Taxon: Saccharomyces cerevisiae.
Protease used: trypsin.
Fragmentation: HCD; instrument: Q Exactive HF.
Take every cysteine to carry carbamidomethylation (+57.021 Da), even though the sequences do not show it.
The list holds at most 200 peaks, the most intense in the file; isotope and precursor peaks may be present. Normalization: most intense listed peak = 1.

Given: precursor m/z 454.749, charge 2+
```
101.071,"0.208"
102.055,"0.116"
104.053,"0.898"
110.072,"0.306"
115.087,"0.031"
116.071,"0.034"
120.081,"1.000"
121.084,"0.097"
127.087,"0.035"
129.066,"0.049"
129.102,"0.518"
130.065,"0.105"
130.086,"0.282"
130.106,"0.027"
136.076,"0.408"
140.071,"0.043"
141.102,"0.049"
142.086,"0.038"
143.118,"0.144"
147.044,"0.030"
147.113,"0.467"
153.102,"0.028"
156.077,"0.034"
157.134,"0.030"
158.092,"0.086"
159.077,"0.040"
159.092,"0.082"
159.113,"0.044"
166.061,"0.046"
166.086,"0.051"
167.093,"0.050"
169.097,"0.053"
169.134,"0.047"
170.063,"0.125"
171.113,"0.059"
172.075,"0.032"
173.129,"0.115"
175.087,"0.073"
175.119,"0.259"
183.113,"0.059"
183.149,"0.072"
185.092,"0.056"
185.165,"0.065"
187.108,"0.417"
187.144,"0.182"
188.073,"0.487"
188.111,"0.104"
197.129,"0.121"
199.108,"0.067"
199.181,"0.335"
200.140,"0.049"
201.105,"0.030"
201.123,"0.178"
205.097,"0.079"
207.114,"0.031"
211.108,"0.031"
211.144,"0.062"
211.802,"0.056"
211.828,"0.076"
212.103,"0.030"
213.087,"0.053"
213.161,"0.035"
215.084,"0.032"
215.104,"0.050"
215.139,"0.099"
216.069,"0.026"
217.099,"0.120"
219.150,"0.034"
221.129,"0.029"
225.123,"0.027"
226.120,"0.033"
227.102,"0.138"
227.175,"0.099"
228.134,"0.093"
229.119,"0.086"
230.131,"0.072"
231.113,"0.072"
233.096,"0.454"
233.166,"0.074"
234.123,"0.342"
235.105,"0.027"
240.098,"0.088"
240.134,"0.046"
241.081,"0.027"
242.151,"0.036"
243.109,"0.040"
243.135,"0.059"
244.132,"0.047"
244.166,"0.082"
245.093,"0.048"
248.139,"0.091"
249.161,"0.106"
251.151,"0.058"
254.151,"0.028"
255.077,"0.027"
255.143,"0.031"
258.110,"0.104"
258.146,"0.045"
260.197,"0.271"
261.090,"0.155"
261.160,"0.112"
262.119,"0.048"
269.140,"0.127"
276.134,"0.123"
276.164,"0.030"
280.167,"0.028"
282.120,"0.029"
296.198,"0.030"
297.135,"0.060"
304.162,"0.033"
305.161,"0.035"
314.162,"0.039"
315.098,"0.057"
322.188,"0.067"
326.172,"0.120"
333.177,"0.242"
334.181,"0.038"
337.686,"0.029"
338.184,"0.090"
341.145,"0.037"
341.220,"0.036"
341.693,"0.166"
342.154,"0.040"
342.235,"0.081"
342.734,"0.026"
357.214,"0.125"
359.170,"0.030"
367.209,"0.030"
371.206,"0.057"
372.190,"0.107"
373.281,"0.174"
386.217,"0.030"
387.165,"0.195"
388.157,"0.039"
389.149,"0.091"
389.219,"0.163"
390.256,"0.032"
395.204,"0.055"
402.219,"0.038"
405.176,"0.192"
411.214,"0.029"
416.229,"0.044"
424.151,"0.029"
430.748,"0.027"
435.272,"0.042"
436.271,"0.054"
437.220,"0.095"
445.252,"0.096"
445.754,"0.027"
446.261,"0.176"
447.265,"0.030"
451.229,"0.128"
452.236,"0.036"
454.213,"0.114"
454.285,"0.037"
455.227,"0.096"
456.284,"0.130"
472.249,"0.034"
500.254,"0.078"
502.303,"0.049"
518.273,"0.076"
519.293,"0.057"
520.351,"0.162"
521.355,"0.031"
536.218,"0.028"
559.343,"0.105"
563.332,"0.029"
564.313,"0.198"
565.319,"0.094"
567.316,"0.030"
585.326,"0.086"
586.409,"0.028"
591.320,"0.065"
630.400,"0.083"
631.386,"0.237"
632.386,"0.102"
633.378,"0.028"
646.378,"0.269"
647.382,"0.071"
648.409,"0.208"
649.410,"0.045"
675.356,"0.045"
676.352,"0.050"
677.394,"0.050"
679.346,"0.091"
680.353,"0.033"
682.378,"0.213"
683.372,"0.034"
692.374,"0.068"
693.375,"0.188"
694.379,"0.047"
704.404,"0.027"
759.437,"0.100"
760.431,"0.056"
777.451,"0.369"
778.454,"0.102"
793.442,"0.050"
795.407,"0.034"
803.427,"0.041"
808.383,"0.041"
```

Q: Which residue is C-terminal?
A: Lysine, i.e. K.

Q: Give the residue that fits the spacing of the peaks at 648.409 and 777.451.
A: A gap of 129.042 fits glutamate (E), residue mass 129.043.

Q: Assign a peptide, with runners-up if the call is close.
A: MEQFLLK
Estimated confidence: confident

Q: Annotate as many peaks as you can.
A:
147.113	y1
260.197	y2
373.281	y3
520.351	y4
648.409	y5
777.451	y6
261.090	b2
389.149	b3
536.218	b4
129.102	y1-H2O
130.086	y1-NH3
631.386	y5-NH3
759.437	y6-H2O
760.431	y6-NH3
233.096	a2
387.165	internal EQF-H2O
389.219	internal QFL
405.176	internal EQF
502.303	internal QFLL
101.071	imm Q
102.055	imm E
104.053	imm M
120.081	imm F
121.084	imm F iso1
130.106	y1-H2O iso1
521.355	y4 iso1
632.386	y5-NH3 iso1
649.410	y5 iso1
778.454	y6 iso1

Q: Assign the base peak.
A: m/z 120.081 is imm F: the immonium ion of phenylalanine.

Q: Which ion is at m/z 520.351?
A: You are looking at y4 at m/z 520.351, which corresponds to the last 4 residues (FLLK), charge 1+.

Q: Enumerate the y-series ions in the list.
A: y1, y2, y3, y4, y5 and y6.

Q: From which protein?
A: Phosphoribosylaminoimidazole carboxylase (ADE2, P21264), residues 541 to 547.